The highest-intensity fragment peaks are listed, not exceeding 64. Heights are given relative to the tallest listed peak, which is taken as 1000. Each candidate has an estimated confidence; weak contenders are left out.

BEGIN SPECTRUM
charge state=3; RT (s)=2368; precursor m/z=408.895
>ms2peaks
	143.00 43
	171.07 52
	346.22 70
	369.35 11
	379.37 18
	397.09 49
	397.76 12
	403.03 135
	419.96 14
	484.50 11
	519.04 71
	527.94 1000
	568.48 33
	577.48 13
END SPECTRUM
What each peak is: 143.00 [a2]; 171.07 [b2]; 403.03 [precursor-H2O+++]; 527.94 [y9++]; 568.48 [y10-H2O++]
Sequence: AVSETVLNVHR - secure
Mods: none
Formula: C52H89N17O17
Monoisotopic mass: 1223.6622 Da
Intensity explained: 82%
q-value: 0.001
Neutral mass: 1223.663 Da
Cleavage: one end was not made by the enzyme

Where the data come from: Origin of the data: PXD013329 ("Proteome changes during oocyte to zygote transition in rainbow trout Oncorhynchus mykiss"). The biological material was derived from Oncorhynchus mykiss. Conditions of this sample: material: egg; extract: 1% SDS lysate, in-gel trypsin digest. The protease used was trypsin. Run on LTQ Orbitrap Elite, fragmented with CID. Expect fragment mass errors of up to 0.5 m/z.